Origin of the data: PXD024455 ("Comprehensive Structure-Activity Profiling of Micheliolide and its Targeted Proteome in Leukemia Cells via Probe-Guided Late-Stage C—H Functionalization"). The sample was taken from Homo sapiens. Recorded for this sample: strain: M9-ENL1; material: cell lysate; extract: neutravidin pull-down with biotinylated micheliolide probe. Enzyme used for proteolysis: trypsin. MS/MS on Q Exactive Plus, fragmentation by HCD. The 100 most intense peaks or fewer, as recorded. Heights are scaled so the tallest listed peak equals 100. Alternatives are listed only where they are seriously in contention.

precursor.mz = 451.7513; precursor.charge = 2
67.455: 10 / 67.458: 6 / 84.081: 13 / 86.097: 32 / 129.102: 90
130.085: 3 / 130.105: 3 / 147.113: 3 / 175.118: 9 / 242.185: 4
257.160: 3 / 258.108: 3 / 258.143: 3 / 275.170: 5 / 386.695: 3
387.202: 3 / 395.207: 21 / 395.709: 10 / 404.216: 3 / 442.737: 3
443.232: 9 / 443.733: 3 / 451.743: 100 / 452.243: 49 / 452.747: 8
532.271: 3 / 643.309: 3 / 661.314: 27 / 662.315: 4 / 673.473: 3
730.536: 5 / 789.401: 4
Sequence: LKEQEQK
Confidence in the match: 90%
Mods: none | Chemical formula: C38H67N11O14 | Calculated monoisotopic mass: 901.4869 Da | Precursor error: +1.3 ppm | Precursor neutral mass: 901.488 Da
Assignments: {"147.11": "y1 +K", "275.17": "y2 +Q", "404.22": "y3 +E", "532.27": "y4 +Q", "661.31": "y5 +E", "789.40": "y6 +K", "395.21": "y6(2+)", "242.19": "b2 +LK", "129.10": "y1-H2O", "130.09": "y1-NH3", "257.16": "y2-H2O", "258.14": "y2-NH3", "643.31": "y5-H2O", "386.70": "y6-NH3(2+)", "443.23": "precursor-NH3(2+)", "258.11": "internal EQ", "84.08": "imm(K-NH3)", "86.10": "imm(L/I)", "130.11": "y1-H2O iso1", "395.71": "y6(2+) iso1", "443.73": "precursor-NH3(2+) iso1", "662.32": "y5 iso1"}